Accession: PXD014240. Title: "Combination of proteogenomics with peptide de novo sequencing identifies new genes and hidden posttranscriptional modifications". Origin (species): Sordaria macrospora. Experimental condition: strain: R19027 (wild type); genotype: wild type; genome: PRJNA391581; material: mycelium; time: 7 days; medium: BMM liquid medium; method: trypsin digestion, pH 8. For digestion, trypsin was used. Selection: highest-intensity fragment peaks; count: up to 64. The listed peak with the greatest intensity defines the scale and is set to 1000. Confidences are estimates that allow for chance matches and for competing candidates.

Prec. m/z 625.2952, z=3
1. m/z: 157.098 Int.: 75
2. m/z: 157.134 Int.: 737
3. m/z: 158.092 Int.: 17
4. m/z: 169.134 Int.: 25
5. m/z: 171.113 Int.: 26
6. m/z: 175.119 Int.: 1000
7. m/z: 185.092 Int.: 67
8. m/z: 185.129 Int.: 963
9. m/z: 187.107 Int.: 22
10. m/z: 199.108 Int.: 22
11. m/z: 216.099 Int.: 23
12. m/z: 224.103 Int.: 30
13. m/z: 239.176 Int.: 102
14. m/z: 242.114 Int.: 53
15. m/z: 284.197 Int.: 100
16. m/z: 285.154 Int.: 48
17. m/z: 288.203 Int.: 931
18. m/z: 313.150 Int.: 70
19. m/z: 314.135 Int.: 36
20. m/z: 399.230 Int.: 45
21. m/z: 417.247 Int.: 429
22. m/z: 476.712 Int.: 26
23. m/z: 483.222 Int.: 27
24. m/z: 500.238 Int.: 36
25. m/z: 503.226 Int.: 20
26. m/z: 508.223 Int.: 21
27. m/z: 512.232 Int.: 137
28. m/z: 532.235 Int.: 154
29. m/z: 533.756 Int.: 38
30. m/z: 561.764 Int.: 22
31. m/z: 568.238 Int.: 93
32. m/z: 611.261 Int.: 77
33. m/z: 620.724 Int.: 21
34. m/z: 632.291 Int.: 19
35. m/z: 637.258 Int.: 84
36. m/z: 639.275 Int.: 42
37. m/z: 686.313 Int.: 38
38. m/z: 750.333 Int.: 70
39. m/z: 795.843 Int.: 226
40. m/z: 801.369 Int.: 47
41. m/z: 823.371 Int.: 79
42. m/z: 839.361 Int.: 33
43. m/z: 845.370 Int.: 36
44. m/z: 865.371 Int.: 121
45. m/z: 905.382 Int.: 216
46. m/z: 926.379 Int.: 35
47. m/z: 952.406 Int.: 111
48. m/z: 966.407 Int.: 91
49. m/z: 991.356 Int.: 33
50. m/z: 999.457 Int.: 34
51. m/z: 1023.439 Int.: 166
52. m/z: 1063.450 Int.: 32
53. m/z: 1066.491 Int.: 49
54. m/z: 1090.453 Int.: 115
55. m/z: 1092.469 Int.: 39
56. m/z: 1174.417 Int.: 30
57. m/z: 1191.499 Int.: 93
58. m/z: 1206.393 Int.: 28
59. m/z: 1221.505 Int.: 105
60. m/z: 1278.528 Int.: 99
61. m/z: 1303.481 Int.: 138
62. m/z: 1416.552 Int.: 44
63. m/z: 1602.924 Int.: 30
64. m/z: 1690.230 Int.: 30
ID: AIVPSGASTGQHEAC(triox)ELR
Estimated probability: 0.90
Next best: none
Mods: trioxidation on C15
Molecular formula: C75H124N24O30S
Calculated mass: 1872.8636 Da
Mass error: +0.1 ppm
Intensity explained: 70%
Order not shown by the fragments: A1-I2, P4-A7, G10-Q11, H12-E13
Peaks accounted for: 157.098 = int(PS-CO) | 157.134 = a2 | 158.092 = y1-NH3 | 175.119 = y1 | 185.092 = int(PS) | 185.129 = b2 | 216.099 = int(SGA) | 224.103 = int(PSG-H2O) | 242.114 = int(PSG) | 284.197 = b3 | 288.203 = y2 | 313.150 = int(PSGA) | 399.230 = y3-H2O | 417.247 = y3 | 508.223 = y8-H2O^2+ | 568.238 = y4 | 639.275 = y5 | 795.843 = y15^2+ | 845.370 = y16^2+ | 905.382 = y7 | 1090.453 = y9 | 1191.499 = y10 | 1278.528 = y11